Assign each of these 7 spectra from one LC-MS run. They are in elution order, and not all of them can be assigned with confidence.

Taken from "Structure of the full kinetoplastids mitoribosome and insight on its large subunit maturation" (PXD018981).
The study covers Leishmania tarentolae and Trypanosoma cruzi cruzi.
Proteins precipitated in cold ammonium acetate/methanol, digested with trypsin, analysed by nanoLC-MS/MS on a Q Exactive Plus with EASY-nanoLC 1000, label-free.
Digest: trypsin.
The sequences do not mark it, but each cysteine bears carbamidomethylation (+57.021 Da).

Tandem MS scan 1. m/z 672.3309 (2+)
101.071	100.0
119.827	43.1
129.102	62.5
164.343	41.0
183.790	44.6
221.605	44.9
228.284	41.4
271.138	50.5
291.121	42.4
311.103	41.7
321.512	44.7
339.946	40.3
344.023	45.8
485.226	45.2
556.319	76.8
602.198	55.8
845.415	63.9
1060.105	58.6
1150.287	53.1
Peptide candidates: {"AAQVESSDPAAAAR": "60%", "something else": "40%"}
Peaks accounted for: immonium Q at 101.071 | b(3) at 271.138 | y(6) at 556.319 | y(9) at 845.415

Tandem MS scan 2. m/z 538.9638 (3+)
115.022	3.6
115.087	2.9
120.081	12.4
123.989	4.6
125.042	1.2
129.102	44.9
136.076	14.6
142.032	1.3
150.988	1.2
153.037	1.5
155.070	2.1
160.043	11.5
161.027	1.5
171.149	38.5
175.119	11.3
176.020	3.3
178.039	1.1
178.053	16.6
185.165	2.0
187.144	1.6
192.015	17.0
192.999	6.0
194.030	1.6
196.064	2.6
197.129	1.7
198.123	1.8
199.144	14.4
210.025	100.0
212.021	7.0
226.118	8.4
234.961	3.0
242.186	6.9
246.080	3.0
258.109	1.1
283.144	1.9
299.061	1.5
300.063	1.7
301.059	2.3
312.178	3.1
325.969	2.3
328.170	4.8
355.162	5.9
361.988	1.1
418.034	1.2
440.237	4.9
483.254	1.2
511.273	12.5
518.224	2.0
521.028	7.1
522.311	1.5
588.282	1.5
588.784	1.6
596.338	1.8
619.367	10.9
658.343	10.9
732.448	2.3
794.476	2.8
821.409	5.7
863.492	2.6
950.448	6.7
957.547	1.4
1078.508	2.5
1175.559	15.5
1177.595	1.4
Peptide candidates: {"VVLKPQEYFAQHR": "99%"}
Precursor mass error: +1.1 ppm
Share of listed intensity explained: 36%
Protein match: Uncharacterized protein (LtaPh_2101100, A0A640KF63)
Peaks accounted for: immonium F at 120.081 | immonium Y at 136.076 | a(2) at 171.149 | y(1) at 175.119 | b(2) at 199.144 | y(2) at 312.178 | int PQE at 355.162 | y(3) at 440.237 | int KPQE at 483.254 | y(4) at 511.273 | int PQEY at 518.224 | y(9) 2+ at 588.282 | y(9) 2+ M+1 at 588.784 | y(5) at 658.343 | b(7) at 794.476 | y(6) at 821.409 | y(7) at 950.448 | b(8) at 957.547 | y(8) at 1078.508 | y(9) at 1175.559

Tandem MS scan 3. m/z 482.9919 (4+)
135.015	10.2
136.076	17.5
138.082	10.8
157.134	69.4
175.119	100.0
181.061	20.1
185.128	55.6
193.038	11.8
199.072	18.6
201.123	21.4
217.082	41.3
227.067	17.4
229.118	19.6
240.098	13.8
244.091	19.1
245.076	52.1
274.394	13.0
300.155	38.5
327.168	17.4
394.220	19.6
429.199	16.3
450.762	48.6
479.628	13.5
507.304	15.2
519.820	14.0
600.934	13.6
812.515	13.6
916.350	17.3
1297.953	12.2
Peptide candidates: {"ALDEQDEDLLGYRVHR": "90%"}
Precursor mass error: -0.2 ppm
Share of listed intensity explained: 76%
Protein match: Uncharacterized protein (LtaPh_2710600, A0A640KKI3)
Peaks accounted for: immonium Y at 136.076 | a(2) at 157.134 | y(1) at 175.119 | b(2) at 185.128 | int LD-CO at 201.123 | int DE-CO at 217.082 | int DE-H2O at 227.067 | int LD at 229.118 | int QD at 244.091 | int DE at 245.076 | b(3) at 300.155 | y(6) 2+ at 394.220 | b(4) at 429.199 | y(7) 2+ at 450.762 | y(8) 2+ at 507.304 | b(8) at 916.350

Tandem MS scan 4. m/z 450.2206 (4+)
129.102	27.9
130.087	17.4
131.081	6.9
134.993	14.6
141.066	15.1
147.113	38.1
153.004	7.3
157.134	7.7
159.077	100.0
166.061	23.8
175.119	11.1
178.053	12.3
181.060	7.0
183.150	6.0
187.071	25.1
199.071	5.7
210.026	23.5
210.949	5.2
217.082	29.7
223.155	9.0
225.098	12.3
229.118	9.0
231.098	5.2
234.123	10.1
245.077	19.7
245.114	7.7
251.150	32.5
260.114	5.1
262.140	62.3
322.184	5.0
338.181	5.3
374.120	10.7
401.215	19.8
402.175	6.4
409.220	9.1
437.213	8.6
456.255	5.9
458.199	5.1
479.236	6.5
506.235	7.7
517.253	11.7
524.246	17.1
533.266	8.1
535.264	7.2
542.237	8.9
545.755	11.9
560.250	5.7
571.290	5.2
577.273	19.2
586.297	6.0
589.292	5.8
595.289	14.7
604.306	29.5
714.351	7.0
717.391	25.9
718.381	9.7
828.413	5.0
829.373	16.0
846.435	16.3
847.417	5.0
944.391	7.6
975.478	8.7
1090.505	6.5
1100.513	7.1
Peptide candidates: {"DAIHSALDEELARDDK": "99%"}
Precursor mass error: -0.4 ppm
Share of listed intensity explained: 68%
Protein match: Pyruvate dehydrogenase E1 component subunit beta (LtaPh_2518000, A0A640KP99)
Peaks accounted for: y(1)-H2O at 129.102 | y(1)-NH3 at 130.087 | y(1) at 147.113 | a(2) at 159.077 | b(2) at 187.071 | int DE-CO at 217.082 | int IH-CO at 223.155 | int HS at 225.098 | int LD at 229.118 | int DE at 245.077 | y(2)-NH3 at 245.114 | int IH at 251.150 | y(2) at 262.140 | int IHS at 338.181 | int DEE at 374.120 | a(4) at 409.220 | b(4) at 437.213 | int LARD at 456.255 | int ARDD at 458.199 | y(8)-H2O 2+ at 479.236 | b(5)-H2O at 506.235 | b(5) at 524.246 | y(4) at 533.266 | y(9) 2+ at 545.755 | b(6)-H2O at 577.273 | y(5)-H2O at 586.297 | b(6) at 595.289 | y(5) at 604.306 | y(6) at 717.391 | y(7)-H2O at 828.413 | y(7) at 846.435 | y(8) at 975.478 | y(9) at 1090.505

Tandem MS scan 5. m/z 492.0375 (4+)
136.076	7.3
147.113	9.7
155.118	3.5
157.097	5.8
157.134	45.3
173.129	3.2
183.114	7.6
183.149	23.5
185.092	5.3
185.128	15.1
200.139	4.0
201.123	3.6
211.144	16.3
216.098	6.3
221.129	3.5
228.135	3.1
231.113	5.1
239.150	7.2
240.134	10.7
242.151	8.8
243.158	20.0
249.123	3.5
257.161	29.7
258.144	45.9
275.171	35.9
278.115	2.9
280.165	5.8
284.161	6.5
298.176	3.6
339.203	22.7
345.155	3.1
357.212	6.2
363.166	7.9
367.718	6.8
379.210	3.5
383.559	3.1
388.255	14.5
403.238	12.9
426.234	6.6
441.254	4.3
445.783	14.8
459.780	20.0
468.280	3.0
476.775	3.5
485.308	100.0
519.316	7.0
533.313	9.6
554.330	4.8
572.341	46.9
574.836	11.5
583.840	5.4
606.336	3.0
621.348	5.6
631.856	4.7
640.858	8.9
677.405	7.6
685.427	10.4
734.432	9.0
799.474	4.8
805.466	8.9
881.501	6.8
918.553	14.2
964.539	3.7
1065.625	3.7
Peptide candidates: {"ALKNIHGAIFTNLSPIQK": "99%"}
Precursor mass error: +0.1 ppm
Share of listed intensity explained: 87%
Protein match: Uncharacterized protein (LtaPh_2005600, A0A640KEI6)
Peaks accounted for: y(1) at 147.113 | int SP-CO at 157.097 | a(2) at 157.134 | int LS-CO at 173.129 | int LS-H2O at 183.114 | int PI-CO at 183.149 | int SP at 185.092 | b(2) at 185.128 | int NI-CO at 200.139 | int LS at 201.123 | int PI at 211.144 | int TN at 216.098 | int FT-CO at 221.129 | int NI at 228.135 | int FT-H2O at 231.113 | int IQ at 242.151 | y(4) 2+ at 243.158 | int FT at 249.123 | y(2)-H2O at 257.161 | y(2)-NH3 at 258.144 | y(2) at 275.171 | int LSP-H2O at 280.165 | int LSP at 298.176 | int PIQ at 339.203 | int FTN-H2O at 345.155 | int FTN at 363.166 | b(7) 2+ at 367.718 | int IHGA at 379.210 | y(3) at 388.255 | b(8) 2+ at 403.238 | int SPIQ at 426.234 | b(9) 2+ at 459.780 | y(4)-NH3 at 468.280 | y(4) at 485.308 | b(10) 2+ at 533.313 | y(5)-H2O at 554.330 | y(5) at 572.341 | b(11)-H2O 2+ at 574.836 | b(11) 2+ at 583.840 | b(12)-H2O 2+ at 631.856 | b(12) 2+ at 640.858 | b(6) at 677.405 | y(6) at 685.427 | b(7) at 734.432 | y(7) at 799.474 | b(8) at 805.466 | b(9) at 918.553 | b(10) at 1065.625

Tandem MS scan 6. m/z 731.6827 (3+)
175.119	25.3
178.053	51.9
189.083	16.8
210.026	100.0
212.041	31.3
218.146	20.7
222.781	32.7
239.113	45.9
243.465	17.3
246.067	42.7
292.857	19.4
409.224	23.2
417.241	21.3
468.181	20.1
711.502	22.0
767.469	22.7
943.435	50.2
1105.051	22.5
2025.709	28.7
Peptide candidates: {"HTNDERLVDAVNFASDAYR": "90%"}
Precursor mass error: +0.7 ppm
Share of listed intensity explained: 27%
Protein match: Uncharacterized protein (LtaPh_2719700, A0A640KKQ5)
Peaks accounted for: y(1) at 175.119 | b(2) at 239.113 | y(3) at 409.224 | b(4) at 468.181 | y(8) at 943.435

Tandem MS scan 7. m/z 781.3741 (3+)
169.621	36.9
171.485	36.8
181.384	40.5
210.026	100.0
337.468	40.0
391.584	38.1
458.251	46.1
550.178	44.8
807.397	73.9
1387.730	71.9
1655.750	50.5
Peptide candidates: {"DAIEEMEHPAIWLWYPWR": "60%", "something else": "40%"}
Peaks accounted for: y(3) at 458.251 | y(5) at 807.397 | y(10) at 1387.730